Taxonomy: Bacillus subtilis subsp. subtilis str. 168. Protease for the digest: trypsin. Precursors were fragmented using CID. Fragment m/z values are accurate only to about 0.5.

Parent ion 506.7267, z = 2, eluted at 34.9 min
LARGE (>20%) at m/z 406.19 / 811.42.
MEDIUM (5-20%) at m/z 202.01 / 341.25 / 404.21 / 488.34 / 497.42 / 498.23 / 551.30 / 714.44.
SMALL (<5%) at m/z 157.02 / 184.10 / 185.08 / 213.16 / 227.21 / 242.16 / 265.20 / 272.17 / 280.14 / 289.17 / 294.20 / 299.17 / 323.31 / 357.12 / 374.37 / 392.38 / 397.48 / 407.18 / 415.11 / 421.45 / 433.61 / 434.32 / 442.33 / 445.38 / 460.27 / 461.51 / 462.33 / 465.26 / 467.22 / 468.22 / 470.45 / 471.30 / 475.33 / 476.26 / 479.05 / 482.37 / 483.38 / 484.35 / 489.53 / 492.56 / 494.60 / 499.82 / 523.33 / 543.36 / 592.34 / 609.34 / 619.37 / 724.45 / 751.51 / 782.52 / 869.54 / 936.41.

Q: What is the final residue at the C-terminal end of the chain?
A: R, arginine.

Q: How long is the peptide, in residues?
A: A total of 8 residues.

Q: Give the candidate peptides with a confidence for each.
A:
#1 SNPYFDNR: 0.99

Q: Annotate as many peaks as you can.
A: {"b2-NH3+": 185.08, "b2+": 202.01, "y2+": 289.17, "y3+": 404.21, "y6++": 406.19, "b4+": 462.33, "prec-H2O++": 497.42, "y4+": 551.30, "y5+": 714.44, "b6+": 724.45, "y6+": 811.42}